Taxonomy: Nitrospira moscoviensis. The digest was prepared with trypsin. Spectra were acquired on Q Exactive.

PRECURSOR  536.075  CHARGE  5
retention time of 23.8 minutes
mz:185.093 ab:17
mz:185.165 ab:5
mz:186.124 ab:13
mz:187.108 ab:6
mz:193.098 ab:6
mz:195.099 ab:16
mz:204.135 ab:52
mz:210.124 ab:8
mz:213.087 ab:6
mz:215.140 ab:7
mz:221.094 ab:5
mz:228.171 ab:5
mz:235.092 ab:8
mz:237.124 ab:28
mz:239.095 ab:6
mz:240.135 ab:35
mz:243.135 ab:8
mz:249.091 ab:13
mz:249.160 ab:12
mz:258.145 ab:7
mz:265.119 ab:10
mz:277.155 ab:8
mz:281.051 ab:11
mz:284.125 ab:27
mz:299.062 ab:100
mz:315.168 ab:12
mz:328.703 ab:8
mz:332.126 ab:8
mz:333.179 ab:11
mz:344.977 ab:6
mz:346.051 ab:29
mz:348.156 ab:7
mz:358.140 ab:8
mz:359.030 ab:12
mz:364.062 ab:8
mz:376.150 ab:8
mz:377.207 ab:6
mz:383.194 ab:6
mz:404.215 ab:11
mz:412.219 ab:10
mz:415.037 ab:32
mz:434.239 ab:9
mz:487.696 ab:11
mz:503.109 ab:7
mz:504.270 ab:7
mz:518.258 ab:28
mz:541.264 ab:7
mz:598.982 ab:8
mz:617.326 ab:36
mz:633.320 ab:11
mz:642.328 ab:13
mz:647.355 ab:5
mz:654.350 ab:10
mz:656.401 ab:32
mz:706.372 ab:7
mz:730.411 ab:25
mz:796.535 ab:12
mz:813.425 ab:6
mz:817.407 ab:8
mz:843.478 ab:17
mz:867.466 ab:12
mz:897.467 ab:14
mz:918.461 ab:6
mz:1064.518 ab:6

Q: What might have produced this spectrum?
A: M[+15.9949]TTYLEKPADVKETWHLVNAEGK, 99%

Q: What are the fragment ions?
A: b2-CH4SO at 185.093 | y2-H2O at 186.124 | y2-NH3 at 187.108 | y2 at 204.135 | a2 at 221.094 | b2 at 249.091 | internal PAD at 284.125 | y3-H2O at 315.168 | b3-H2O at 332.126 | y3 at 333.179 | internal PADV at 383.194 | y4 at 404.215 | internal KPAD at 412.219 | y8 2+ at 434.239 | y13 3+ at 504.270 | y5 at 518.258 | y6 at 617.326 | y11 2+ at 642.328 | y12 2+ at 706.372 | y7 at 730.411 | y14 2+ at 813.425 | y8 at 867.466 | y16 2+ at 897.467

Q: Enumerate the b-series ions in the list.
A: b2.

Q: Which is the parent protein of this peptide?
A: Large ribosomal subunit protein uL13 (rplM, A0A0K2GC42), residues 1 to 23.

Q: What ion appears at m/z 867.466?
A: m/z 867.466, ion y8, the last 8 residues (HLVNAEGK), charge 1+.

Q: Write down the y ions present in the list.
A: y2, y3, y4, y5, y6, y7, y8, y11, y12, y13, y14 and y16.